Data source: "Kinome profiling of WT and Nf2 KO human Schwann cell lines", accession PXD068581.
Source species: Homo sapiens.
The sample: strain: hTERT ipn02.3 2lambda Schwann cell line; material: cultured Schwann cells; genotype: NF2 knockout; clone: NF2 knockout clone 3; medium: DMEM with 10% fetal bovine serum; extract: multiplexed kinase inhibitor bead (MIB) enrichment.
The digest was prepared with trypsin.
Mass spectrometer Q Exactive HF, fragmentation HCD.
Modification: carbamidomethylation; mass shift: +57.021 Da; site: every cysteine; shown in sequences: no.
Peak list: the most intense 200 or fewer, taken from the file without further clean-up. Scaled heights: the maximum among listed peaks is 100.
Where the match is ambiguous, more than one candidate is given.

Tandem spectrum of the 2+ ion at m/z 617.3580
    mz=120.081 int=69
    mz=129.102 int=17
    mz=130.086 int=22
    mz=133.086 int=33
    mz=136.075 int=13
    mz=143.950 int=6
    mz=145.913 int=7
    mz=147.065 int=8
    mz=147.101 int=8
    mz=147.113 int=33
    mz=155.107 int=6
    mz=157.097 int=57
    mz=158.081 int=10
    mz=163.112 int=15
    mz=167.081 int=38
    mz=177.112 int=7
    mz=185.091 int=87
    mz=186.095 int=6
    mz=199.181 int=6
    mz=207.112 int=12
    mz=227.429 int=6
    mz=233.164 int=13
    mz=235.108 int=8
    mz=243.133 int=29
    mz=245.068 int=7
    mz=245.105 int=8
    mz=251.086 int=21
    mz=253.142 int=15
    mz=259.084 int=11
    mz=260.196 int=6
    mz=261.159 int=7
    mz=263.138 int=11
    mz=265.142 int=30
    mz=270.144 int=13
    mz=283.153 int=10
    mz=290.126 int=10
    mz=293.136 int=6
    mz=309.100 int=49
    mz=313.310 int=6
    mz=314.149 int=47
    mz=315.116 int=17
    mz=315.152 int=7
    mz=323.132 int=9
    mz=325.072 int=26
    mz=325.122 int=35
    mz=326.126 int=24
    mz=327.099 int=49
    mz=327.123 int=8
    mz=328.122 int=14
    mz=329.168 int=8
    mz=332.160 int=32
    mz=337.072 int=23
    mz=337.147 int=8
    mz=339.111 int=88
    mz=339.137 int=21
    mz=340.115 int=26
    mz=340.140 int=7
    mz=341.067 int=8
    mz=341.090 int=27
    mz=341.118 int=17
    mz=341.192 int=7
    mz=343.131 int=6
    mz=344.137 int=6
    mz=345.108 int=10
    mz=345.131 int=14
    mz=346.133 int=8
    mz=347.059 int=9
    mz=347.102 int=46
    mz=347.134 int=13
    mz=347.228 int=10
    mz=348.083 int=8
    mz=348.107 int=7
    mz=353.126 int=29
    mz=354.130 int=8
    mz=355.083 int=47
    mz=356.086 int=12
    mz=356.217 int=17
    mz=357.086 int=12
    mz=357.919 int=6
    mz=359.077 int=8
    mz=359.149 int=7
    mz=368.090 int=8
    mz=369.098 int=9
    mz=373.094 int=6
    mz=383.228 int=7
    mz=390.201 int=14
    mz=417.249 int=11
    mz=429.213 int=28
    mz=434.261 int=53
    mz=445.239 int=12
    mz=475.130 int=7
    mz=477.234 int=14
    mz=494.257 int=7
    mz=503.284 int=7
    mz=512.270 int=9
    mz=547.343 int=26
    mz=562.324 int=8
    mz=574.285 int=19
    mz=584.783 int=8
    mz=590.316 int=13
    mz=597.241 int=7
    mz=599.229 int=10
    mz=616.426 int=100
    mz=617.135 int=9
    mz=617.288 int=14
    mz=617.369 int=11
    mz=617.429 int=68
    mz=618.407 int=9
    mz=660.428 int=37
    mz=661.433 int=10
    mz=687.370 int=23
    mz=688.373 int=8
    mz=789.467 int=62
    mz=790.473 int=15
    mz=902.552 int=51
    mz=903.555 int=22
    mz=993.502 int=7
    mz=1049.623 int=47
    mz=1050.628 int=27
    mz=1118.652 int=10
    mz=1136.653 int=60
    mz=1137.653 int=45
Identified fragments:
120.081 imm. F
129.102 y1-H2O
130.086 y1-NH3
147.113 y1
157.097 a2
167.081 b2-H2O
185.091 b2
186.095 b2 13C
207.112 int. SF-CO
233.164 int. FL-CO
235.108 int. SF
243.133 int. LE
260.196 y2
261.159 int. FL
314.149 b3-H2O
315.152 b3-H2O 13C
332.160 b3
347.228 y3
356.217 int. LEI
390.201 int. FLE
417.249 a4
434.261 y4
445.239 b4
477.234 int. SFLE
503.284 int. FLEI
547.343 y5
574.285 b5
660.428 y6
661.433 y6 13C
687.370 b6
688.373 b6 13C
789.467 y7
790.473 y7 13C
902.552 y8
903.555 y8 13C
1049.623 y9
1050.628 y9 13C
1118.652 y10-H2O
1136.653 y10
1137.653 y10 13C
Rank 1: PSFLEIISSIK
Estimated probability: 99%
PTMs: none
Explained intensity: 45%
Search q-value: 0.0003
Protein: Insulin-like growth factor 1 receptor (IGF1R, P08069)
Protein positions: 1257-1267
Species: Homo sapiens
Measured neutral mass: 1232.701 Da